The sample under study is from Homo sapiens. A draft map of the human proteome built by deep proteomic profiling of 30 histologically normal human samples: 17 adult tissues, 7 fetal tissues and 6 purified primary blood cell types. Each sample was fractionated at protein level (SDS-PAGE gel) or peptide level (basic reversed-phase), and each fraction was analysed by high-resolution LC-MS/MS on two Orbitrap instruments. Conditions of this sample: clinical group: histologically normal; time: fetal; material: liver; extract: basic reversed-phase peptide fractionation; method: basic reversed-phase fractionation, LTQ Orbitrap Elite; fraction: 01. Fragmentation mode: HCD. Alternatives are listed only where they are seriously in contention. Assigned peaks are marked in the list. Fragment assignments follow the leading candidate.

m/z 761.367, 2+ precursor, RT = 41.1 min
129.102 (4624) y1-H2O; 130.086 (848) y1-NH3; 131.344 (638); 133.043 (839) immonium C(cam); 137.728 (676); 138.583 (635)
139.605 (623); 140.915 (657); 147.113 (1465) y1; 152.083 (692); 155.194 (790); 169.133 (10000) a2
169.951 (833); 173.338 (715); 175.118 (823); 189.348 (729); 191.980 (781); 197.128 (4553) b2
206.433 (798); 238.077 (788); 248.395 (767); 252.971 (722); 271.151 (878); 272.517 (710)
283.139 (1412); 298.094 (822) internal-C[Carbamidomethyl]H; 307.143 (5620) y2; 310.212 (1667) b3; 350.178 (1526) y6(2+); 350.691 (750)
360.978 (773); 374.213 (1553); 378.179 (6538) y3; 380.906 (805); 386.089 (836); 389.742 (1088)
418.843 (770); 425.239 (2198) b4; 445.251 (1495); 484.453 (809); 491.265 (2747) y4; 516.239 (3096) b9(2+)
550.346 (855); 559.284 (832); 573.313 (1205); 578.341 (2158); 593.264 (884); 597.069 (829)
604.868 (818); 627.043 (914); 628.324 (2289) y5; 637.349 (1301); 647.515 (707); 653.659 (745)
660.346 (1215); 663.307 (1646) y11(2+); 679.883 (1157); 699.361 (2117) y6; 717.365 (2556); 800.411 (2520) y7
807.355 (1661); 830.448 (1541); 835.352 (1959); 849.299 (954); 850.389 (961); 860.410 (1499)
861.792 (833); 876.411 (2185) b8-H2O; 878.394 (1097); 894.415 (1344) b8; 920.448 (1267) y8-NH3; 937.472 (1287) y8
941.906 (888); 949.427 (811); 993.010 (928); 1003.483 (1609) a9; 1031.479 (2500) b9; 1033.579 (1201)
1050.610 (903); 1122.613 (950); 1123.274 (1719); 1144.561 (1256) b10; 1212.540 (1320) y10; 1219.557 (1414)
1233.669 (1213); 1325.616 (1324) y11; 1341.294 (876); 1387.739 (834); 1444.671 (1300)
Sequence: PVIDC[Carbamidomethyl]HTAHIAC[Carbamidomethyl]K (0.50) or PVLDC[Carbamidomethyl]HTAHIAC[Carbamidomethyl]K (0.50)
Leucine and isoleucine cannot be told apart here.
Precursor neutral mass: 1520.719 Da